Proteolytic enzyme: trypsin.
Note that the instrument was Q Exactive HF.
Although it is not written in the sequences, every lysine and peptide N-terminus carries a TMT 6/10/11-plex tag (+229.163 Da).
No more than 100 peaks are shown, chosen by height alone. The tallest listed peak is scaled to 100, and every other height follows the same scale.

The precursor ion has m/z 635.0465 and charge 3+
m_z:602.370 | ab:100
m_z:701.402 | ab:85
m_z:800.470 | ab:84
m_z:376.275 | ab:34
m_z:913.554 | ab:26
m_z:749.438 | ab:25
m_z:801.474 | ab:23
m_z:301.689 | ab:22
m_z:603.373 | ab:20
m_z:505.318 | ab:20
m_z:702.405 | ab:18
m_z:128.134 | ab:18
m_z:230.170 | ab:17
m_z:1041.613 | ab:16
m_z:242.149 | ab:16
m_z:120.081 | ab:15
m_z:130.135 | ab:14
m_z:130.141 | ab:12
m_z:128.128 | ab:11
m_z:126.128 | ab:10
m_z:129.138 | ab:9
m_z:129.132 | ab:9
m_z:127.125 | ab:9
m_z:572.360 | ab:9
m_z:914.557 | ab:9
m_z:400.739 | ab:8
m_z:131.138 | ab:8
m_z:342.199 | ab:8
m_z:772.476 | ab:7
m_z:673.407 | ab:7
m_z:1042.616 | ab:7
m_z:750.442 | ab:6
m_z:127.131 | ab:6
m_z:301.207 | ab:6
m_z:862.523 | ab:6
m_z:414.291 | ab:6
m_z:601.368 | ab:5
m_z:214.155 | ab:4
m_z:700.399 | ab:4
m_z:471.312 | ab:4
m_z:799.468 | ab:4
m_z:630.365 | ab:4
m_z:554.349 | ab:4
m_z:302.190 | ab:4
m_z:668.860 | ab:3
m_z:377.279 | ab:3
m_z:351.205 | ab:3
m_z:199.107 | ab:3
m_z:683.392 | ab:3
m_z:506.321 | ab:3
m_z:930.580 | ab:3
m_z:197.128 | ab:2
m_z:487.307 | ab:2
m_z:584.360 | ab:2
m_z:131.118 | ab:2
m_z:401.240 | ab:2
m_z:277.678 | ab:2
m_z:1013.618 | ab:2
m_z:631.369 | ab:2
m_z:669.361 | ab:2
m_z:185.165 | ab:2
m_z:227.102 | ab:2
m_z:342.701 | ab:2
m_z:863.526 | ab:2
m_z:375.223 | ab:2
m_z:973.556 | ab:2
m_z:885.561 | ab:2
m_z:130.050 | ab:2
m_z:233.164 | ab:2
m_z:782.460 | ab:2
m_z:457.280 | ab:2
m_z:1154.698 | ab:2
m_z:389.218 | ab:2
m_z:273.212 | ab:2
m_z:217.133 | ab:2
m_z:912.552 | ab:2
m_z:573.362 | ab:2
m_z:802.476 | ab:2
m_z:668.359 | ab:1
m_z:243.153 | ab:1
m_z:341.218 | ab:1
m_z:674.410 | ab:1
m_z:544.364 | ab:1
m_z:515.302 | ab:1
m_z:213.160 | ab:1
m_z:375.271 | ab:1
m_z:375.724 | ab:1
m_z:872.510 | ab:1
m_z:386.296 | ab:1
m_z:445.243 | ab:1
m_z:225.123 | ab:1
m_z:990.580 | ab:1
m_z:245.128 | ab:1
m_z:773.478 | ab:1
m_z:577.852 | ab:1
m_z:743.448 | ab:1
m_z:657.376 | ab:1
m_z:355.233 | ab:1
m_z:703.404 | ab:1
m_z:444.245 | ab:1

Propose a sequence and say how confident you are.
ALGTEVIQLFPEK
Conf.: firm
Not ruled out: none

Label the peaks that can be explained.
376.275 is y1, 505.318 is y2, 602.370 is y3, 301.689 is y3++, 749.438 is y4, 375.223 is y4++, 862.523 is y5, 990.580 is y6, 301.207 is b1, 414.291 is b2, 471.312 is b3, 572.360 is b4, 701.402 is b5, 800.470 is b6, 913.554 is b7, 1041.613 is b8, 1154.698 is b9, 487.307 is y2-H2O, 584.360 is y3-H2O, 973.556 is y6-NH3, 554.349 is b4-H2O, 683.392 is b5-H2O, 782.460 is b6-H2O, 273.212 is a1, 386.296 is a2, 544.364 is a4, 673.407 is a5, 772.476 is a6, 885.561 is a7, 1013.618 is a8, 185.165 is internal VI-CO, 199.107 is internal PE-CO, 213.160 is internal VI, 214.155 is internal IQ-CO, 217.133 is internal FP-CO, 227.102 is internal PE, 242.149 is internal IQ, 245.128 is internal FP, 341.218 is internal VIQ, 342.199 is internal EVI, 355.233 is internal IQL, 389.218 is internal QLF, 120.081 is immonium F, 230.170 is tag ion, 126.128 is tag reporter, 127.125 is tag reporter, 127.131 is tag reporter, 128.128 is tag reporter, 128.134 is tag reporter, 129.132 is tag reporter, 129.138 is tag reporter, 130.135 is tag reporter, 130.141 is tag reporter, 131.138 is tag reporter, 243.153 is internal IQ iso1, 302.190 is y3++ iso1, 375.724 is y4++ iso1, 377.279 is y1 iso1, 506.321 is y2 iso1, 573.362 is b4 iso1, 603.373 is y3 iso1, 674.410 is a5 iso1, 702.405 is b5 iso1, 703.404 is b5 iso2, 750.442 is y4 iso1, 773.478 is a6 iso1, 801.474 is b6 iso1, 802.476 is b6 iso2, 863.526 is y5 iso1, 914.557 is b7 iso1, 1042.616 is b8 iso1

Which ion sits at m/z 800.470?
The peak at m/z 800.470 is assigned to b6, which represents the first 6 residues (ALGTEV), charge 1+.

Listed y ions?
y1, y2, y3, y4, y5 and y6.

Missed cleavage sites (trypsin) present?
No, none.